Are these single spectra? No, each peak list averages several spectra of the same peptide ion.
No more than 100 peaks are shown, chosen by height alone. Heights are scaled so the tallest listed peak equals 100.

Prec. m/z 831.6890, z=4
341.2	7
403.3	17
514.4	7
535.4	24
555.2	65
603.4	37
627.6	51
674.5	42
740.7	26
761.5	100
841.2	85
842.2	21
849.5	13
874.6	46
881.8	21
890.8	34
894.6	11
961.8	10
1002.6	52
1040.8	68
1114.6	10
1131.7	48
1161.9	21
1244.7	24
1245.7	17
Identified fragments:
- 403.3: y3
- 603.4: y5
- 674.5: y6
- 761.5: y7
- 874.6: y8
- 1002.6: y9
- 1131.7: y10
- 1244.7: y11
- 535.4: b5
- 627.6: b12++
- 740.7: b14++
- 841.2: b16++
- 890.8: b17++
- 1040.8: b21++
- 1161.9: b23++
- 514.4: y4-H2O
- 1114.6: y10-NH3
- 881.8: b17-H2O++
- 849.5: b25-H2O+++ or b25-NH3+++
- 1245.7: y11 M+1
Leading candidate: HQGIVPPRPTVAPENSVASAALEQLSAAEVER
How sure: 0.90
PTMs: none
Elemental formula: C143H235N43O48
Calculated monoisotopic mass: 3322.7270 Da
Intensity explained: 87%
Order taken from the database: H1-V5, P6-A12, P13-E14, N15-S16, A18-A21, A28-E29, V30-R32

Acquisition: Taxon: Zea mays. The peptide ions were fragmented by HCD. Fragment m/z values are accurate only to about 0.5.